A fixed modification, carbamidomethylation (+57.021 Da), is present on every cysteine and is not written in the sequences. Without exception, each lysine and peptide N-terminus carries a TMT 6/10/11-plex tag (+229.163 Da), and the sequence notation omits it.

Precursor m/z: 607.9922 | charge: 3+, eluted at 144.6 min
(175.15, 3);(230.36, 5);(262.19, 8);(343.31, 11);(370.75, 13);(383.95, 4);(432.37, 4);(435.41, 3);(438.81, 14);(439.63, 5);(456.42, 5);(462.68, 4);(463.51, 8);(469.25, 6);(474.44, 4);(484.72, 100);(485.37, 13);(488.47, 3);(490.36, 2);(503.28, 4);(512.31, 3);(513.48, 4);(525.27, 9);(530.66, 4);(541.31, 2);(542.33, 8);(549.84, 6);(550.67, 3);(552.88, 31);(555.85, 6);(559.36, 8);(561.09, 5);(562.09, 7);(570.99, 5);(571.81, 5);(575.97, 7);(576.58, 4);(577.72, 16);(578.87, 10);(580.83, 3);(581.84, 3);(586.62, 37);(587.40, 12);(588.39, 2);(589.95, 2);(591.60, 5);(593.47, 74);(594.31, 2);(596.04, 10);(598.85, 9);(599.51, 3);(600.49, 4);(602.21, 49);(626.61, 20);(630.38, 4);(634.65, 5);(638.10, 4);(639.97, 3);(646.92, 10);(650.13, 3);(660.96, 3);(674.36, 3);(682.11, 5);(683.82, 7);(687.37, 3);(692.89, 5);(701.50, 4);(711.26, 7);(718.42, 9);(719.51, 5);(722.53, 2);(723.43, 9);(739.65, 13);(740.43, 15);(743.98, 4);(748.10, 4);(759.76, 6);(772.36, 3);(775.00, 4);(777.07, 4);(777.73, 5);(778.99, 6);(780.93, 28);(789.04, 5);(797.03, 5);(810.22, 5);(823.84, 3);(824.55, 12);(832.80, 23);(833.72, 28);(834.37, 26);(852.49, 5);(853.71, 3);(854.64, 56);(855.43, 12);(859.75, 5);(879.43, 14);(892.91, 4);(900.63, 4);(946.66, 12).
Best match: LLGILDVENTPCAR with a sodium ion in place of a proton (+21.982 Da); the site is not settled
Chance of being right: 0.90
Also possible: none
Neutral mass: 1820.955 Da
Assignments: y8²⁺ at 484.72, b6 at 854.64, prec-H2O³⁺ at 602.21, b8²⁺ at 552.88, b4 at 626.61, y13²⁺ at 740.43, b5 at 739.65, b13²⁺ at 824.55, b1 at 343.31, y10²⁺ at 598.85, y6 at 718.42, y9²⁺ at 542.33, b2 at 456.42, y6+i at 719.51, y4 at 503.28, b3 at 513.48, y1 at 175.15

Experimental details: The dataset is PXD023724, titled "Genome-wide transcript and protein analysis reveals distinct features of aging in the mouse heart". Source organism: Mus musculus. Digested with trypsin. The mass spectrometer used was Orbitrap Fusion, with CID as the fragmentation method. Fragment tolerance: 0.5 m/z.